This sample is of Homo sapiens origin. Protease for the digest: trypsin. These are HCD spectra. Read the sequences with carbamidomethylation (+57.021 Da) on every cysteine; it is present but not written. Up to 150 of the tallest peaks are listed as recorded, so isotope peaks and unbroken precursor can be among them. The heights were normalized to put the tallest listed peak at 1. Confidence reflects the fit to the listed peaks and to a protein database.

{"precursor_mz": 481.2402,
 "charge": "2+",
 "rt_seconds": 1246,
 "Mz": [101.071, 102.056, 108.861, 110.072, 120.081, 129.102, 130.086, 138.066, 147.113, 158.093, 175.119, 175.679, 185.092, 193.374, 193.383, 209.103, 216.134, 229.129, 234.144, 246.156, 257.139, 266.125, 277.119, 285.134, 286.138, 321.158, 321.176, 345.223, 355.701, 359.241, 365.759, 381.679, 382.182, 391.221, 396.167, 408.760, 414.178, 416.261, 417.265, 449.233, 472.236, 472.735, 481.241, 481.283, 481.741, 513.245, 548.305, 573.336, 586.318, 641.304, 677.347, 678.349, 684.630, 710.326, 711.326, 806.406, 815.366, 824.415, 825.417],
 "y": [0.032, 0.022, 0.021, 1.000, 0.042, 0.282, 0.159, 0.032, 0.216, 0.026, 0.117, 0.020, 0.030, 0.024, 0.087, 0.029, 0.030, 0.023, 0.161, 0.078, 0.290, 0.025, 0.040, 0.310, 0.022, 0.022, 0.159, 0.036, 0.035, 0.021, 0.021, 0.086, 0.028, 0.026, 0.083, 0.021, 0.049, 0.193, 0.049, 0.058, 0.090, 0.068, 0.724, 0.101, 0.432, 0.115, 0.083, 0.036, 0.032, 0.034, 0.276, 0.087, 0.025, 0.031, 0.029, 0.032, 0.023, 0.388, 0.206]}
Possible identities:
1) HFEVQSSK [99%]
PTMs: none
Calculated monoisotopic mass: 960.4665 Da
Mass error: -0.7 ppm
Protein's organism: Homo sapiens
Precursor neutral mass: 960.466 Da
Stretches of unproven order: none
Fragment assignments: 147.113 y1 +K; 234.144 y2 +S; 321.176 y3 +S; 449.233 y4 +Q; 548.305 y5 +V; 677.347 y6 +E; 824.415 y7 +F; 285.134 b2 +HF; 414.178 b3 +E; 513.245 b4 +V; 641.304 b5 +Q; 321.158 b5^2+; 815.366 b7 +SS; 129.102 y1-H2O; 130.086 y1-NH3; 216.134 y2-H2O; 806.406 y7-H2O; 396.167 b3-H2O; 710.326 b6-H2O; 257.139 a2; 472.236 precursor-H2O^2+; 481.241 precursor^2+; 277.119 int FE; 101.071 imm Q; 102.056 imm E; 110.072 imm H; 120.081 imm F; 286.138 b2 isotope; 472.735 precursor-H2O^2+ isotope; 481.741 precursor^2+ isotope; 678.349 y6 isotope; 825.417 y7 isotope